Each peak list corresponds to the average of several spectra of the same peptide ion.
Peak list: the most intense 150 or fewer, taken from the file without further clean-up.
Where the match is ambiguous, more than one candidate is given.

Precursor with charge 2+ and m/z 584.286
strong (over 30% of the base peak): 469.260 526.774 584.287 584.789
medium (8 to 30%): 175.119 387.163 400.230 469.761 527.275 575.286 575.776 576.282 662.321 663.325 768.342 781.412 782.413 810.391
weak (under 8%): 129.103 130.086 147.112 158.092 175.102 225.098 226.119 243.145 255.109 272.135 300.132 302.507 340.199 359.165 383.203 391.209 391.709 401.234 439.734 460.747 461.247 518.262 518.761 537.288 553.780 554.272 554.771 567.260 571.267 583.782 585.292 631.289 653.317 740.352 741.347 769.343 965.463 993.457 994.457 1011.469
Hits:
1. DDRPFHPQR - firm
Chemical formula: C50H74N18O15 | Theoretical neutral mass: 1166.5581 Da | Matched intensity: 84% | Bond coverage: 6 of 8 | Order not fixed by the main ion series: P4-F5, P7-Q8
Matched peaks: y1-NH3 at 158.092 | y1 at 175.119 | int. PQ at 226.119 | int. DR at 272.135 | a3 at 359.165 | y3-NH3 at 383.203 | b3 at 387.163 | y6(2+) at 391.209 | y6(2+)+i at 391.709 | y3 at 400.230 | int. RPF at 401.234 | y7-NH3(2+) at 460.747 | y7-NH3(2+)+i at 461.247 | y7(2+) at 469.260 | y7(2+)+i at 469.761 | y8-NH3(2+) at 518.262 | y8-NH3(2+)+i at 518.761 | y8(2+) at 526.774 | y8(2+)+i at 527.275 | y4 at 537.288 | parent-H2O(2+) at 575.286 | parent-NH3(2+) at 575.776 | parent-NH3(2+)+i at 576.282 | parent(2+) at 584.287 | parent(2+)+i at 584.789 | parent(2+)+2i at 585.292 | b5 at 631.289 | a6 at 740.352 | a6+i at 741.347 | b6 at 768.342 | b6+i at 769.343 | y6 at 781.412 | y6+i at 782.413 | a8 at 965.463 | b8 at 993.457 | b8+i at 994.457

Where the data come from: Taxonomy: Escherichia coli. The data were collected using HCD fragmentation.